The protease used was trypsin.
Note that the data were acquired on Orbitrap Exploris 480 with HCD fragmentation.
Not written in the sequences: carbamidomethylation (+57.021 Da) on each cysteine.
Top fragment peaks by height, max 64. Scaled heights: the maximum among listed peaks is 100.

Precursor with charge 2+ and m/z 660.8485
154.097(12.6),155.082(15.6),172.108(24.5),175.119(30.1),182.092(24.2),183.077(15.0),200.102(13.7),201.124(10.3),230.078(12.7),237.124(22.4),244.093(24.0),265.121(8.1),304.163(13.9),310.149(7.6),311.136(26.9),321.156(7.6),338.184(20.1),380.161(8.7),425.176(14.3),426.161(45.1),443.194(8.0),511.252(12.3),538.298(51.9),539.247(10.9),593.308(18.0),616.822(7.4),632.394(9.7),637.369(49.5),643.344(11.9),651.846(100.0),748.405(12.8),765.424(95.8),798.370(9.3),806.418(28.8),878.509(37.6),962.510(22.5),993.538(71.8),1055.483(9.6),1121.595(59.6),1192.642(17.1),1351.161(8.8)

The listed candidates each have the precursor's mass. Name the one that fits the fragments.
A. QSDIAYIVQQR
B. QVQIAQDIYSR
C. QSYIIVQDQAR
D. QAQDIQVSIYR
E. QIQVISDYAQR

Option D: QAQDIQVSIYR. Matched fragment ions of the b and y series: 2 for A, 3 for B, 2 for C, 11 for D and 2 for E.

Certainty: 99%
Fragment ions:
172.108,a2
175.119,y1
182.092,b2-H2O
183.077,b2-NH3
200.102,b2
201.124,int(SI)
244.093,int(QD)
310.149,b3-H2O
311.136,b3-NH3
321.156,y2-NH3
338.184,y2
425.176,b4-H2O
426.161,b4-NH3
443.194,b4
538.298,y4
539.247,b5-NH3
637.369,y5
651.846,precursor-H2O²⁺
748.405,y6-NH3
765.424,y6
878.509,y7
993.538,y8
1121.595,y9
1192.642,y10